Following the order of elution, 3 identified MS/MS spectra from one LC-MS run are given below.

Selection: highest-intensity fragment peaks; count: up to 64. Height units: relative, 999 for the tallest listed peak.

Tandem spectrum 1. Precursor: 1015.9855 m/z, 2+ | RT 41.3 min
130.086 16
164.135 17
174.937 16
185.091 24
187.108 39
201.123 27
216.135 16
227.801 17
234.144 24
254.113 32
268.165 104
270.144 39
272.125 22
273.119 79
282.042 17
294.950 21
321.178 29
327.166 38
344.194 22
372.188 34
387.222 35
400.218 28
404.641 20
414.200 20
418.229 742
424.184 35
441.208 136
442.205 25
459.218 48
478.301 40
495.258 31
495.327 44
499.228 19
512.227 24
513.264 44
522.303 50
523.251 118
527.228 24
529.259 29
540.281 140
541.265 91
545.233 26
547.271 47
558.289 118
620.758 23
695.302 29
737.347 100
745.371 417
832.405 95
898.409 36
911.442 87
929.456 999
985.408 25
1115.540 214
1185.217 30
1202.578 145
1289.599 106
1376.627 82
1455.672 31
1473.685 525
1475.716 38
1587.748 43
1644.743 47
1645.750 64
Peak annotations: {"y1-NH3": 130.086, "int(PS)": 185.091, "b2": 187.108, "int(VT)": 201.123, "y2-H2O": 216.135, "y2": 234.144, "int(PSS-H2O)": 254.113, "b3-H2O": 268.165, "int(PSS)": 272.125, "int(TGN)": 273.119, "y3": 321.178, "int(VTGN)": 372.188, "b4": 387.222, "y4-H2O": 400.218, "y4": 418.229, "y5-H2O": 529.259, "b6-H2O": 540.281, "b6-NH3": 541.265, "int(PSSSW)": 545.233, "y5": 547.271, "b6": 558.289, "y14 2+": 737.347, "y7": 745.371, "y8": 832.405, "y9-H2O": 911.442, "y9": 929.456, "y10": 1115.540, "y11": 1202.578, "y12": 1289.599, "y13": 1376.627, "y14-H2O": 1455.672, "y14": 1473.685, "y16": 1644.743, "y16 isotope": 1645.750}
Likeliest peptide: VSVTGNPSSSWPSPTEPSSK - confident, 99%
Formula: C87H135N23O33 | Cleavages seen: 14 of 19 | Order not shown by the fragments: V1-S2, V3-T4, G5-N6, P14-T15, S19-K20

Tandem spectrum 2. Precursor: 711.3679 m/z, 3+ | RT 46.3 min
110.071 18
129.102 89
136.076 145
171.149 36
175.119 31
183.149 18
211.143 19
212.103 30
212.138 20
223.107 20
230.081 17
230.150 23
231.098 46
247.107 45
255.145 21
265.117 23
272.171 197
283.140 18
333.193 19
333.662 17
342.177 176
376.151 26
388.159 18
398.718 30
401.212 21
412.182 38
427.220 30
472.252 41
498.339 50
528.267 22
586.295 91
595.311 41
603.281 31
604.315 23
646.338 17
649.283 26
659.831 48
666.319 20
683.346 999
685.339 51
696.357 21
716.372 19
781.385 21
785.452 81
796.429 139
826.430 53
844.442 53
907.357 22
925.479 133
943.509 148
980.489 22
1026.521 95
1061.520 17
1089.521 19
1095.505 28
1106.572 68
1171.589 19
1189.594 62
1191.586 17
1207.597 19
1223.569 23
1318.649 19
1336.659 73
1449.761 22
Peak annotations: {"imm(Y)": 136.076, "y1": 175.119, "int(PL-CO)": 183.149, "int(PL)": 211.143, "int(PN)": 212.103, "b2-H2O": 212.138, "b2": 230.150, "int(TE)": 231.098, "int(YT-H2O)": 247.107, "y2-NH3": 255.145, "int(YT)": 265.117, "y2": 272.171, "int(PNA)": 283.140, "y6-NH3 2+": 333.662, "y6 2+": 342.177, "y7 2+": 398.718, "y3": 401.212, "int(PNAE)": 412.182, "int(PLTD)": 427.220, "y4": 472.252, "int(PLTDT)": 528.267, "y5": 586.295, "b11-H2O 2+": 595.311, "b11 2+": 604.315, "b12-H2O 2+": 659.831, "y6-NH3": 666.319, "y6": 683.346, "b13-H2O 2+": 716.372, "y7": 796.429, "b8-H2O": 826.430, "b8": 844.442, "y8": 925.479, "b9": 943.509, "y9": 1026.521, "b10": 1106.572, "y10": 1189.594, "b12-H2O": 1318.649, "b12": 1336.659}
Likeliest peptide: KTPLTDTSVYTELPNAEPR - confident, 99%
Formula: C93H150N24O33 | Cleavages seen: 12 of 18 | Protein: Killer cell immunoglobulin-like receptor 3DL2 (KIR3DL2, P43630) | Organism: Homo sapiens | Order not shown by the fragments: K1-T2, P3-S8

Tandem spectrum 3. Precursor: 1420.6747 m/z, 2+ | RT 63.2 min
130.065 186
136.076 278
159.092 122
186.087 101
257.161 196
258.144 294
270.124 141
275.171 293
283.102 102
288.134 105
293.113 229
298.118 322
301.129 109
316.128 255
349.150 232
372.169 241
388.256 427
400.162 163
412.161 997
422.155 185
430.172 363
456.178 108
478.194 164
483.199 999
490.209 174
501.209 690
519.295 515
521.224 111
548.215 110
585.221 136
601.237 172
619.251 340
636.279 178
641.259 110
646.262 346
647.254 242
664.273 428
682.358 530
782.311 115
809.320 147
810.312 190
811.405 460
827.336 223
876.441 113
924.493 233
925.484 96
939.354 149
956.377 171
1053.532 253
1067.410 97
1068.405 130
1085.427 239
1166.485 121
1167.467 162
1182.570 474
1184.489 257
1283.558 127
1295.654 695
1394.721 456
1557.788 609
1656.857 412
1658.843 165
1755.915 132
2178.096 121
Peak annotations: {"imm(Y)": 136.076, "imm(W)": 159.092, "int(NA)": 186.087, "y2-H2O": 257.161, "y2-NH3": 258.144, "y2": 275.171, "a2": 288.134, "int(YE)": 293.113, "b2-H2O": 298.118, "int(WN)": 301.129, "b2": 316.128, "int(NAY)": 349.150, "int(WNA)": 372.169, "y3": 388.256, "b3-H2O": 412.161, "int(YEE)": 422.155, "b3": 430.172, "int(YYE)": 456.178, "b4-H2O": 483.199, "b4": 501.209, "y4": 519.295, "int(YEEV)": 521.224, "int(YYEE)": 585.221, "a5": 636.279, "b5-H2O": 646.262, "b5": 664.273, "y5": 682.358, "b6-H2O": 809.320, "b6-NH3": 810.312, "y6": 811.405, "b6": 827.336, "y7": 924.493, "b7-NH3": 939.354, "b7": 956.377, "y8": 1053.532, "b8-H2O": 1067.410, "b8": 1085.427, "b9-H2O": 1166.485, "b9-NH3": 1167.467, "y9": 1182.570, "b9": 1184.489, "b10": 1283.558, "y10": 1295.654, "y11": 1394.721, "y12": 1557.788, "y13": 1656.857, "y14": 1755.915}
Likeliest peptide: EWNAYYEEVVYVLEEIEYMIQK - confident, 99%
Formula: C133H190N26O41S | Cleavages seen: 19 of 21 | Protein: Aldehyde dehydrogenase, dimeric NADP-preferring (ALDH3A1, P30838) | Organism: Homo sapiens | Order not shown by the fragments: E1-W2, Q21-K22

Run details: Taxon: Homo sapiens. Spectra were acquired by HCD fragmentation.